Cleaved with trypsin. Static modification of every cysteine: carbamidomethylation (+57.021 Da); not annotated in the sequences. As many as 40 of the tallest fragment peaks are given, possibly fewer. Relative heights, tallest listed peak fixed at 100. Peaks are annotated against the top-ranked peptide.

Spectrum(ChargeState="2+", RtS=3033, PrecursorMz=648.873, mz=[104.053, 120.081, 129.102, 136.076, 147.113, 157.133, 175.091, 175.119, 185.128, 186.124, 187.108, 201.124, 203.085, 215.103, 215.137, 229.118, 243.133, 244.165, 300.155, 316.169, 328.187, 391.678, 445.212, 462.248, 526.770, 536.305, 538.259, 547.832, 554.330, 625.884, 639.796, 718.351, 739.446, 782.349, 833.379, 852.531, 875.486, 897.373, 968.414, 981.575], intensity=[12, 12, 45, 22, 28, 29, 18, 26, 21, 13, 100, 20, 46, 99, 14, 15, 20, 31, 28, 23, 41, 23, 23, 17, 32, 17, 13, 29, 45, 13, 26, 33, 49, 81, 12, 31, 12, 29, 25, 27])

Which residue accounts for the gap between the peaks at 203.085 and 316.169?
The gap comes to 113.084. The residue that fits is leucine or isoleucine (L/I), residue mass 113.084.

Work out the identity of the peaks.
y1 = 147.113 | y2 = 244.165 | y5 = 554.330 | y7 = 739.446 | y8 = 852.531 | y9 = 981.575 | y10²⁺ = 547.832 | b2 = 203.085 | b3 = 316.169 | b4 = 445.212 | y1-H2O = 129.102 | a2 = 175.091 | internal ELG = 300.155 | M immonium = 104.053

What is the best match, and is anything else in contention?
MAIELGKPVNPK, 0.99
Probable co-eluting peptide: DVLADPM(ox)YNNK, charge 2, m/z 648.30; its peaks: b2 = 215.103 | b3 = 328.187 | y4 = 538.259 | y6 = 782.349 | y7 = 897.373 | y8 = 968.414